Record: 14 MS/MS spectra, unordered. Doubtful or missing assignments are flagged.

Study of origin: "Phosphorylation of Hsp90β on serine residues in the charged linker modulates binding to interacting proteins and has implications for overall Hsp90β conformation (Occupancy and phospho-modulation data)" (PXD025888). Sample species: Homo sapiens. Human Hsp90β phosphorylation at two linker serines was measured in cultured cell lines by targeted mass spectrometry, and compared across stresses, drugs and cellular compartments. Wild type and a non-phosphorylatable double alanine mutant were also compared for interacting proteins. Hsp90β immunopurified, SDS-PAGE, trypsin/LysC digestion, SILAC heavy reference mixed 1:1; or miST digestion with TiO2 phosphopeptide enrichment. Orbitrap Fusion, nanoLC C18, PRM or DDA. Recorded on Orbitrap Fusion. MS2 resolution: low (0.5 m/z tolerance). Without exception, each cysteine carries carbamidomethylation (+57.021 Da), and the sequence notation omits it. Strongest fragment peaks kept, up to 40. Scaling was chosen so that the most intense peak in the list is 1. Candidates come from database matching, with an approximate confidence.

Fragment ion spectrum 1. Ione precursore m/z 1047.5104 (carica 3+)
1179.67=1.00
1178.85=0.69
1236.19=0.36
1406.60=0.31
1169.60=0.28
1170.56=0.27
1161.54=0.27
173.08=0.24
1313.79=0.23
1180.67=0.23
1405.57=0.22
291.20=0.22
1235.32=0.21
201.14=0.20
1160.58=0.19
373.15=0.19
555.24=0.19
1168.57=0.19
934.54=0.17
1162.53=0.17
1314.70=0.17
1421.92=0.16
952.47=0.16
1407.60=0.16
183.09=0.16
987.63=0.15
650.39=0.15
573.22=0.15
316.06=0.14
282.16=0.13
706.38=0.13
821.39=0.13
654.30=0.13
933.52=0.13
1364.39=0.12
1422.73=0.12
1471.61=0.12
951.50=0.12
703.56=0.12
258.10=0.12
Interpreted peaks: no ion series assigned
Putative IDs: unidentified

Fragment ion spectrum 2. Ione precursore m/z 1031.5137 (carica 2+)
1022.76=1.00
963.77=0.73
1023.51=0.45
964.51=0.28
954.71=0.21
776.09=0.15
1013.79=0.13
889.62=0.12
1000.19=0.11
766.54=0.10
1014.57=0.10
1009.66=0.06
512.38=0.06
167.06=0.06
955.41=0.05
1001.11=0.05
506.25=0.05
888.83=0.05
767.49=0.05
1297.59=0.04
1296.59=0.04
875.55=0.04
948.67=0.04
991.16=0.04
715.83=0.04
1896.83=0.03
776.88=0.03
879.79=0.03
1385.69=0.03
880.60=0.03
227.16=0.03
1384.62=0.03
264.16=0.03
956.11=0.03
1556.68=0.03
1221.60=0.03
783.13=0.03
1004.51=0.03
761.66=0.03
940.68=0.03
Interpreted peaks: 512.38 -> y4; 1296.59 -> y10; 1556.68 -> y12 +ME; 948.67 -> y15^2 +PLE; 264.16 -> b2 +R[Label:13C(6)15N(4)]P; 506.25 -> b4 +LE; 766.54 -> b6 +ME; 1221.60 -> b10; 1384.62 -> b11 +Y; 776.09 -> b12^2 +R[Label:13C(6)15N(4)]; 954.71 -> b15^2 +PEM; 1004.51 -> b8-18; 1022.76 -> prec-18^2; 767.49 -> b6 iso1; 1297.59 -> y10 iso1; 1385.69 -> b11 iso1
Putative IDs:
#1 R[Label:13C(6)15N(4)]PLEMEQQQAYR[Label:13C(6)15N(4)]PEMK[Label:13C(6)15N(2)]: confident

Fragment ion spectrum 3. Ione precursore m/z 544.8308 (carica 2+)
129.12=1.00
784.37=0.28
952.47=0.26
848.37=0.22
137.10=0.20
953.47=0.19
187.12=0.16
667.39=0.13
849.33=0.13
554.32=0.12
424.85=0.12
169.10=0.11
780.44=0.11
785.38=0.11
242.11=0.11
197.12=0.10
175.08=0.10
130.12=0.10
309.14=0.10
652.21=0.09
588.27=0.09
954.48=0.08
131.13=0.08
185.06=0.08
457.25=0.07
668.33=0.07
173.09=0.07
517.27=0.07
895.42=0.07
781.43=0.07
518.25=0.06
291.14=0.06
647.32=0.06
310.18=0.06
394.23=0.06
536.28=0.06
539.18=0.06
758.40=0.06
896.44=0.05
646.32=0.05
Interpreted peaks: 185.06 -> y1 +R[Label:13C(6)15N(4)]; 554.32 -> y4 +QLQ; 667.39 -> y5 +I; 780.44 -> y6 +I; 895.42 -> y7 +D; 952.47 -> y8 +G; 309.14 -> b3 +K[Label:13C(6)15N(2)]GD; 291.14 -> b3-18; 517.27 -> b5-18; 646.32 -> b6-17; 758.40 -> b7-18; 394.23 -> a4; 668.33 -> y5 iso1; 781.43 -> y6 iso1; 953.47 -> y8 iso1
Putative IDs:
#1 K[Label:13C(6)15N(2)]GDIIQLQR[Label:13C(6)15N(4)]: confident

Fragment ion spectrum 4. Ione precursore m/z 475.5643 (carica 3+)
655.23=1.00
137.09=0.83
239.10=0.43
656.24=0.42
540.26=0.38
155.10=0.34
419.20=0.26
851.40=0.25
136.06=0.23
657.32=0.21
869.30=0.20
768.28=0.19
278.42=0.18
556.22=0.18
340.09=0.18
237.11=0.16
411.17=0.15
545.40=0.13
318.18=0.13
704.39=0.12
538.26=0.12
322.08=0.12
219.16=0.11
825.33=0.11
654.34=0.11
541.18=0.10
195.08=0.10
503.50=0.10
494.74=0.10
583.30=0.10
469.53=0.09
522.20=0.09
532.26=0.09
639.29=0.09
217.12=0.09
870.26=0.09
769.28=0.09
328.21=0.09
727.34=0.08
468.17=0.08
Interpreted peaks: 155.10 -> y1 +K[Label:13C(6)15N(2)]; 318.18 -> y2 +Y; 419.20 -> y3 +T; 556.22 -> y4 +H; 411.17 -> b3 +DER[Label:13C(6)15N(4)]; 540.26 -> b4 +E; 328.21 -> b5^2 +D; 768.28 -> b6 +I; 869.30 -> b7 +T; 137.09 -> y1-18; 538.26 -> y4-18; 639.29 -> y5-18; 522.20 -> b4-18; 851.40 -> b7-18; 494.74 -> b8-18^2; 545.40 -> b9-18^2; 217.12 -> a2; 655.23 -> b5 or y10^2; 469.53 -> prec-18^3; 136.06 -> imm(Y); 541.18 -> b4 iso1; 769.28 -> b6 iso1; 870.26 -> b7 iso1
Putative IDs:
#1 DER[Label:13C(6)15N(4)]EDITHTYK[Label:13C(6)15N(2)]: confident

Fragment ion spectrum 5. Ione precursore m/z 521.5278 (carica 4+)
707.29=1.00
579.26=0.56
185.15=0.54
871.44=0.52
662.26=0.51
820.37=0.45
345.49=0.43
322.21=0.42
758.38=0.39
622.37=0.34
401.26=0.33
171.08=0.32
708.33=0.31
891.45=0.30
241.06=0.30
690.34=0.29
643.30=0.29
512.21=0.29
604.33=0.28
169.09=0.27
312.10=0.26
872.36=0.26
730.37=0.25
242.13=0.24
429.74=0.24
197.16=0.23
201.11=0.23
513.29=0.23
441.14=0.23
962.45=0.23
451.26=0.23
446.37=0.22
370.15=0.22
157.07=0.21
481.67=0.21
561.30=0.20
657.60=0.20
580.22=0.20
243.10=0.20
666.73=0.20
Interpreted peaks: 185.15 -> y1 +R[Label:13C(6)15N(4)]; 322.21 -> y2 +H; 451.26 -> y3 +E; 579.26 -> y4 +Q; 707.29 -> y5 +Q; 820.37 -> y6 +I; 891.45 -> y7 +A; 446.37 -> y7^2; 962.45 -> y8 +A; 622.37 -> b6; 690.34 -> y5-17; 604.33 -> b6-18; 561.30 -> b10^2 or y4-18; 580.22 -> y4 iso1; 708.33 -> y5 iso1
Putative IDs:
#1 AK[Label:13C(6)15N(2)]LEATLQEEAAIQQEHR[Label:13C(6)15N(4)]: confident

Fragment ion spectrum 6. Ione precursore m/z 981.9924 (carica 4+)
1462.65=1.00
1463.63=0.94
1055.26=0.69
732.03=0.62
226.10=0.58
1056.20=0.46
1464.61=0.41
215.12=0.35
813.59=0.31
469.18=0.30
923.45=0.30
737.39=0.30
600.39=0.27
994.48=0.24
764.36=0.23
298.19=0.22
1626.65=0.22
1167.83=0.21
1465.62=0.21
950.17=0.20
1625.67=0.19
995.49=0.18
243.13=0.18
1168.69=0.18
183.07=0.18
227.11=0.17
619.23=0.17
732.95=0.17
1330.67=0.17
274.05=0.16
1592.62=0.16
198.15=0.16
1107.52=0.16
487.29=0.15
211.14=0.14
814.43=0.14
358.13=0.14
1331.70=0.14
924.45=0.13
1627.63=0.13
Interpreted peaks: no ion series assigned
Putative IDs: no peptide assigned

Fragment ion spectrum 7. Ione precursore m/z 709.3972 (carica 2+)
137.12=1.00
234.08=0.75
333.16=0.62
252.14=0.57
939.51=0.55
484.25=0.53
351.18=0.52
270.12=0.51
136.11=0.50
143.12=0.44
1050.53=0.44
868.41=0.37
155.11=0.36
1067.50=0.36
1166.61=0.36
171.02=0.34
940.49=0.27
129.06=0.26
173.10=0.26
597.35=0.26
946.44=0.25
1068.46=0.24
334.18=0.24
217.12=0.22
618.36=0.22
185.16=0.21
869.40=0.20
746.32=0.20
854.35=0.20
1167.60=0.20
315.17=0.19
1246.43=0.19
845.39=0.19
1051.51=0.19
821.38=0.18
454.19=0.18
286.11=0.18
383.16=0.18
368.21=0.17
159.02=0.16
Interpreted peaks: 155.11 -> y1 +K[Label:13C(6)15N(2)]; 270.12 -> y2 +D; 383.16 -> y3 +I; 484.25 -> y4 +T; 597.35 -> y5 +I; 868.41 -> y8 +GDV; 939.51 -> y9 +A; 1067.50 -> y10 +Q; 1166.61 -> y11 +V; 252.14 -> b2 +DK[Label:13C(6)15N(2)]; 351.18 -> b3 +V; 821.38 -> b8; 137.12 -> y1-18; 1050.53 -> y10-17; 234.08 -> b2-18; 333.16 -> b3-18; 869.40 -> y8 iso1; 940.49 -> y9 iso1; 1051.51 -> y10-17 iso1; 1068.46 -> y10 iso1; 1167.60 -> y11 iso1
Putative IDs:
#1 DK[Label:13C(6)15N(2)]VQAGDVITIDK[Label:13C(6)15N(2)]: confident

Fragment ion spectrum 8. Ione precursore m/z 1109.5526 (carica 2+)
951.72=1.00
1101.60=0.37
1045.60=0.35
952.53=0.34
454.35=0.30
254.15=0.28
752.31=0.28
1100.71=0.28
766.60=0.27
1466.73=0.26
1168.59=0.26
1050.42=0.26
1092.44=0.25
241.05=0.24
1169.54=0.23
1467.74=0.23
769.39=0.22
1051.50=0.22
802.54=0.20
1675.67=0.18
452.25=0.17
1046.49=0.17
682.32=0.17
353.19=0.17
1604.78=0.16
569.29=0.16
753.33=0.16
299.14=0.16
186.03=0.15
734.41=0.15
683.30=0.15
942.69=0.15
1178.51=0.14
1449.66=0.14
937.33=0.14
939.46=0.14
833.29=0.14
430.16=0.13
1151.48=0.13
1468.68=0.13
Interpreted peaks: 254.15 -> y2 +VK[Label:13C(6)15N(2)]; 353.19 -> y3 +V; 454.35 -> y4 +T; 569.29 -> y5 +D; 682.32 -> y6 +L; 939.46 -> y8 +QE; 1168.59 -> y10 +TQ; 1466.73 -> y13 +GQI; 802.54 -> y14^2 +H; 1045.60 -> y19^2; 186.03 -> b3 +GAG; 430.16 -> b5 +M[Oxidation]P; 752.31 -> b8 +GQH; 937.33 -> b10 +GQ; 1050.42 -> b11 +I; 1151.48 -> b12 +T; 1449.66 -> y13-17; 1100.71 -> prec-18^2; 753.33 -> b8 iso1; 1051.50 -> b11 iso1; 1169.54 -> y10 iso1; 1467.74 -> y13 iso1
Putative IDs:
#1 GAGM[Oxidation]PGQHGQITQQELDTVVK[Label:13C(6)15N(2)]: fairly confident

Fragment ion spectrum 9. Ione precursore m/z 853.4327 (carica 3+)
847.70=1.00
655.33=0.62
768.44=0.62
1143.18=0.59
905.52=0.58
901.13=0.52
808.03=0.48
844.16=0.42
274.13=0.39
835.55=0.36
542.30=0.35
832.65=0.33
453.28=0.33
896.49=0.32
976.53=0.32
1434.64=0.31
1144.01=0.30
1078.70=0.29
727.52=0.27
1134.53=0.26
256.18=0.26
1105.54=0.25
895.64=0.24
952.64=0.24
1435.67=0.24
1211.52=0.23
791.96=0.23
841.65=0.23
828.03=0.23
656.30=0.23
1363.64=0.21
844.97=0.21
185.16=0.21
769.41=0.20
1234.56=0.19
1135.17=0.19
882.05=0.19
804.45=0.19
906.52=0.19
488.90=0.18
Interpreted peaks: 185.16 -> y1 +R[Label:13C(6)15N(4)]; 542.30 -> y4 +TQQ; 655.33 -> y5 +L; 768.44 -> y6 +L; 905.52 -> y7 +H; 453.28 -> y7^2; 976.53 -> y8 +A; 488.90 -> y8^2; 1105.54 -> y9 +E; 1234.56 -> y10 +E; 1363.64 -> y11 +E; 1434.64 -> y12 +A; 832.65 -> y14^2 +TQ; 901.13 -> y15^2 +H; 1078.70 -> y18^2 +NLQ; 1143.18 -> y19^2 +E; 1211.52 -> y20^2 +K[Label:13C(6)15N(2)]; 808.03 -> y20^3; 274.13 -> b2 +HK[Label:13C(6)15N(2)]; 727.52 -> b12^2; 791.96 -> b13^2 +E; 952.64 -> b16^2 +AHL; 256.18 -> b2-18; 1134.53 -> y19-17^2 or y19-18^2; 847.70 -> prec-18^3; 656.30 -> y5 iso1; 769.41 -> y6 iso1; 906.52 -> y7 iso1
Putative IDs:
#1 HK[Label:13C(6)15N(2)]ENLQHTQAEEEAHLLTQQR[Label:13C(6)15N(4)]: confident

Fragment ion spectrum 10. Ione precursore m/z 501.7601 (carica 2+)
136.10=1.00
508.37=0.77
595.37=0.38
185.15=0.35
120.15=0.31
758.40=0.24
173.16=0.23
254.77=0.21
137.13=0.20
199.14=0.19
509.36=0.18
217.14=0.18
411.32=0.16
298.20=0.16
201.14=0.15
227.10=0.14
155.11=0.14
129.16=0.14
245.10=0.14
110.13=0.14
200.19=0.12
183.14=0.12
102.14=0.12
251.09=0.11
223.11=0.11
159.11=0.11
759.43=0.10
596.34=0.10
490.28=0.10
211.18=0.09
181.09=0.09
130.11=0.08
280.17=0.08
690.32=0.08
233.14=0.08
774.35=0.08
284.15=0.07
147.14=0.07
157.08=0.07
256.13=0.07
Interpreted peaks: 185.15 -> y1 +R[Label:13C(6)15N(4)]; 298.20 -> y2 +I; 411.32 -> y3 +L; 508.37 -> y4 +P; 254.77 -> y4^2; 595.37 -> y5 +S; 758.40 -> y6 +Y; 245.10 -> b2 +ED; 280.17 -> y2-18; 227.10 -> b2-18; 102.14 -> a1; 217.14 -> a2; 136.10 -> imm(Y); 509.36 -> y4 iso1; 596.34 -> y5 iso1; 759.43 -> y6 iso1
Putative IDs:
#1 EDYSPLIR[Label:13C(6)15N(4)]: confident

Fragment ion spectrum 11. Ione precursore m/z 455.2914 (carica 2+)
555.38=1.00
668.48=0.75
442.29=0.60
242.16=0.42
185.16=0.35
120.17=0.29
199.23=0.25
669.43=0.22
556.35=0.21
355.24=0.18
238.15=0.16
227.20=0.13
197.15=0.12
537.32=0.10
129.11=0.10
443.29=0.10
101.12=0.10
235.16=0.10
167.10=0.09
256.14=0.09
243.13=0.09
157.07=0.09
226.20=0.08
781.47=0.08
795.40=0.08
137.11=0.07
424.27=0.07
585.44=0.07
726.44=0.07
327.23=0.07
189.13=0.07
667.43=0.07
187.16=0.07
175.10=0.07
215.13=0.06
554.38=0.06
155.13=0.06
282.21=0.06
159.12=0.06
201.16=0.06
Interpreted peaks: 185.16 -> y1 +R[Label:13C(6)15N(4)]; 256.14 -> y2 +A; 442.29 -> y4 +SV; 555.38 -> y5 +L; 668.48 -> y6 +L; 781.47 -> y7 +I; 129.11 -> b2 +GA; 242.16 -> b3 +I; 167.10 -> y1-18; 238.15 -> y2-18; 424.27 -> y4-18; 101.12 -> a2; 327.23 -> a4; 355.24 -> y3 or b4; 537.32 -> b6-18 or y5-18; 443.29 -> y4 iso1; 556.35 -> y5 iso1; 669.43 -> y6 iso1
Putative IDs:
#1 GAILLSVAR[Label:13C(6)15N(4)]: confident

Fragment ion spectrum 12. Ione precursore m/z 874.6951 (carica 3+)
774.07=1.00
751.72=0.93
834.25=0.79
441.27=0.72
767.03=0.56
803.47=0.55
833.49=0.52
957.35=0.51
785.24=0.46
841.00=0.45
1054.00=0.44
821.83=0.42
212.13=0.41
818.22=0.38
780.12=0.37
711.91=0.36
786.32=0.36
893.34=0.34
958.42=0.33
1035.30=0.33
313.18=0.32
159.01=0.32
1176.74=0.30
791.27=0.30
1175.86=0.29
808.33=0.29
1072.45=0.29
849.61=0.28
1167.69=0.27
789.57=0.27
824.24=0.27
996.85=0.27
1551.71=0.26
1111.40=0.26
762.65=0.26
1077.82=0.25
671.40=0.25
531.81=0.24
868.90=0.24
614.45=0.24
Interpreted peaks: no ion series assigned
Putative IDs: no reliable match

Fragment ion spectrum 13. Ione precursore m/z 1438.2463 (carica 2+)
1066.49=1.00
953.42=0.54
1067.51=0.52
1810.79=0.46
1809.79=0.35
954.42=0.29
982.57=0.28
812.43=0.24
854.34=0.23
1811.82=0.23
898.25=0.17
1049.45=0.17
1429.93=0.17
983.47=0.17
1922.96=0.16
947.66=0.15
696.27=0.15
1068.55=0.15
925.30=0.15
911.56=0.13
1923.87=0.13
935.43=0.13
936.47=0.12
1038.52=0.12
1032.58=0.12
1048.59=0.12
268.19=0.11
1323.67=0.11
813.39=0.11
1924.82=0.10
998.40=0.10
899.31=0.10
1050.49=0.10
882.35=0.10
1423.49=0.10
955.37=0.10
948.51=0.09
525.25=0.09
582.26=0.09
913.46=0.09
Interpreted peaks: 268.19 -> y2 +IK[Label:13C(6)15N(2)]; 525.25 -> y5 +SAV; 812.43 -> y8 +SSL; 911.56 -> y9 +V; 982.57 -> y10 +A; 1323.67 -> y13 +NQV; 1809.79 -> y17; 1922.96 -> y18 +L; 582.26 -> b5; 696.27 -> b6 +N; 854.34 -> b8 +SA; 953.42 -> b9 +V; 1066.49 -> b10 +L; 1423.49 -> b13 +PEM; 947.66 -> b17^2; 1032.58 -> b19^2 +AV; 935.43 -> b9-18; 1048.59 -> b10-18; 1049.45 -> b10-17; 1038.52 -> a10; 813.39 -> y8 iso1; 954.42 -> b9 iso1; 983.47 -> y10 iso1; 1050.49 -> b10-17 iso1; 1067.51 -> b10 iso1; 1810.79 -> y17 iso1; 1923.87 -> y18 iso1
Putative IDs:
#1 K[Label:13C(6)15N(2)]GEQMNSAVLPEMENQVAVSSLSAVIK[Label:13C(6)15N(2)]: confident

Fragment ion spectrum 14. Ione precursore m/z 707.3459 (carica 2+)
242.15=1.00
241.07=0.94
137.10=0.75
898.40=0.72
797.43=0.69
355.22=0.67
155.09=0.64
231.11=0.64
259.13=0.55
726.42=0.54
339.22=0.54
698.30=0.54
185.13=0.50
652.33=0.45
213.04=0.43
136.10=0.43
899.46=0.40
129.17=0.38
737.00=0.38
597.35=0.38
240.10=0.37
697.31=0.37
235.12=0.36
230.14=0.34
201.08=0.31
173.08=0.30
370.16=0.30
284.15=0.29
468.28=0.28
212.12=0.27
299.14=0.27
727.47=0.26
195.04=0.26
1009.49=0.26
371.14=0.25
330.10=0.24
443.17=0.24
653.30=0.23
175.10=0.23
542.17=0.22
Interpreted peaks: 155.09 -> y1 +K[Label:13C(6)15N(2)]; 242.15 -> y2 +S; 355.22 -> y3 +L; 468.28 -> y4 +I; 597.35 -> y5 +E; 726.42 -> y6 +E; 797.43 -> y7 +A; 898.40 -> y8 +T; 259.13 -> b2 +EE; 137.10 -> y1-18; 1009.49 -> y9-17; 241.07 -> b2-18; 370.16 -> b3-18; 231.11 -> a2; 698.30 -> prec-18^2; 727.47 -> y6 iso1; 899.46 -> y8 iso1
Putative IDs:
#1 EEEQTAEEILSK[Label:13C(6)15N(2)]: confident